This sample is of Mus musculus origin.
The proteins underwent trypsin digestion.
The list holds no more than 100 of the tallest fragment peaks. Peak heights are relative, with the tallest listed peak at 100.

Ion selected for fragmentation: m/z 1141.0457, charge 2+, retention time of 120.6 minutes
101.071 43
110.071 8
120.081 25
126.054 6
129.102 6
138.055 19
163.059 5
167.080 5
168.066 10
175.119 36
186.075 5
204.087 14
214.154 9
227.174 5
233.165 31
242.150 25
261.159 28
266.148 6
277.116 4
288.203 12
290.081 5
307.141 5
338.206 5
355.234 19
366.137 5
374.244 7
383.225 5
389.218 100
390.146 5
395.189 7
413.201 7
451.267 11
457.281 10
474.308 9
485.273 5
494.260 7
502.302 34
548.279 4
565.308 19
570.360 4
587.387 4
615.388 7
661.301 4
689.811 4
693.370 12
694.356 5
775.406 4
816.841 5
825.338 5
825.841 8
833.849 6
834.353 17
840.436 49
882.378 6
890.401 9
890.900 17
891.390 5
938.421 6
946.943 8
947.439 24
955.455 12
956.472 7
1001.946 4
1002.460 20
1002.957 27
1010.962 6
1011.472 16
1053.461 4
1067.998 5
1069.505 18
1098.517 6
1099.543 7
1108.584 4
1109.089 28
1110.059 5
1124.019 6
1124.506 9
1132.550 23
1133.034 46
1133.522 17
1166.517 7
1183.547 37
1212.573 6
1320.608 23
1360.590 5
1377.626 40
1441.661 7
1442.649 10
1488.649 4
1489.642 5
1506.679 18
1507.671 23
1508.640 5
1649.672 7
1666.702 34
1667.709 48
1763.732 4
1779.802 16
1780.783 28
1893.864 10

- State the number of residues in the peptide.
  Length: 18 residues.

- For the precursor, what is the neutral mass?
  The expression (m/z − 1.00728) × 2 evaluates to 2280.077 Da.

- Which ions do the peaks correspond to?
  Q immonium = 101.071 | H immonium = 110.071 | F immonium = 120.081 | y1 = 175.119 | int. LQ-28 = 214.154 | int. LL = 227.174 | a2 = 233.165 | int. LQ = 242.150 | b2 = 261.159 | y2 = 288.203 | int. C(+57.02)E = 290.081 | int. LQL = 355.234 | b3 = 389.218 | y3 = 451.267 | a4 = 474.308 | b4-17 = 485.273 | b4 = 502.302 | y4-17 = 548.279 | y4 = 565.308 | b5 = 615.388 | y5 = 693.370 | y13-17^2 = 825.338 | y13-17^2 13C = 825.841 | y13^2 = 833.849 | y6 = 840.436 | y14^2 = 890.401 | y14^2 13C = 890.900 | y15^2 = 946.943 | y7 = 955.455 | y16-17^2 = 1002.460 | y16-17^2 13C = 1002.957 | y16^2 = 1010.962 | y8 = 1069.505 | y9-17 = 1166.517 | y9 = 1183.547 | b10 = 1212.573 | y10 = 1320.608 | y11-17 = 1360.590 | y11 = 1377.626 | b12 = 1441.661 | y12-18 = 1488.649 | y12-17 = 1489.642 | y12 = 1506.679 | y12 13C = 1507.671 | y13-17 = 1649.672 | y13 = 1666.702 | y13 13C = 1667.709 | y14 = 1779.802

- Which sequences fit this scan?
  {"FLQLLC(+57.02)EGHNNDFQNYLR": 0.99}

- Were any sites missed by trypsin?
  Missed cleavages: none.

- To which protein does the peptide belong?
  Ryanodine receptor 1 (Ryr1, E9PZQ0), residues 3890 to 3907.